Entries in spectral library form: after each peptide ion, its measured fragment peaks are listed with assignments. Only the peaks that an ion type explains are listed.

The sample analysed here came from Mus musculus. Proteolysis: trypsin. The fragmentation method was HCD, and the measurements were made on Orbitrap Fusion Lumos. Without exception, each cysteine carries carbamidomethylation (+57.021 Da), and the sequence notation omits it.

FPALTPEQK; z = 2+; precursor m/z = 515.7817
120.081 [28] <imm F>
129.102 [29] <y1-H2O>
130.086 [14] <y1-NH3>
141.102 [12] <int. PA-CO>
147.113 [39] <y1>
169.097 [20] <int. PA>
187.144 [13] <int. LT-CO>
215.139 [11] <int. LT>
217.132 [27] <a2>
245.128 [23] <b2>
257.162 [7] <y2-H2O>
258.144 [10] <y2-NH3>
275.171 [15] <y2>
282.181 [8] <int. PAL>
316.166 [15] <b3>
383.231 [8] <int. PALT>
433.240 [12] <y8-H2O++>
442.246 [100] <y8++>
483.259 [7] <y4-H2O>
501.265 [51] <y4>
506.776 [31] <parent-H2O++>
512.281 [8] <b5-H2O>
602.318 [46] <y5>
715.402 [39] <y6>
786.434 [76] <y7>
883.494 [23] <y8>
Probability: 99%

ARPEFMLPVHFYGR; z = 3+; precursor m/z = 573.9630
120.080 [8] <imm F>
175.118 [8] <y1>
211.119 [11] <b2-NH3>
227.102 [4] <int. PE>
228.144 [10] <b2>
232.140 [6] <y2>
285.133 [5] <int. HF>
334.185 [5] <int. PVH>
340.168 [84] <y5++>
366.677 [4] <b6++>
374.169 [4] <int. PEF>
395.203 [24] <y3>
423.220 [9] <b7++>
438.229 [39] <y7++>
454.238 [8] <b4>
471.744 [9] <b8++>
494.775 [5] <y8++>
542.271 [67] <y4>
589.809 [8] <b10++>
601.309 [41] <b5>
662.307 [5] <y5-NH3>
679.331 [86] <y5>
704.354 [15] <a6>
732.350 [81] <b6>
778.397 [25] <y6>
817.437 [30] <a7>
845.434 [83] <b7>
875.451 [100] <y7>
988.534 [4] <y8>
1013.560 [25] <a9>
1041.557 [47] <b9>
Probability: 99%

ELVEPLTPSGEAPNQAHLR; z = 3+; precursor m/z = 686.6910
175.119 [19] <y1>
215.139 [54] <a2>
225.123 [10] <b2-H2O>
243.134 [61] <b2>
288.203 [9] <y2>
294.182 [11] <int. PLT-H2O>
312.191 [44] <int. PLT>
324.194 [22] <b3-H2O>
342.203 [21] <b3>
418.231 [13] <y7++>
638.823 [100] <y12++>
680.345 [11] <y13-H2O++>
689.345 [43] <y13++>
785.407 [15] <y15-H2O++>
794.414 [52] <y15++>
835.454 [58] <y7>
849.934 [15] <y16-H2O++>
906.488 [22] <y8>
1092.547 [16] <y10>
1179.585 [15] <y11>
1276.638 [80] <y12>
1377.691 [10] <y13>
Probability: 99%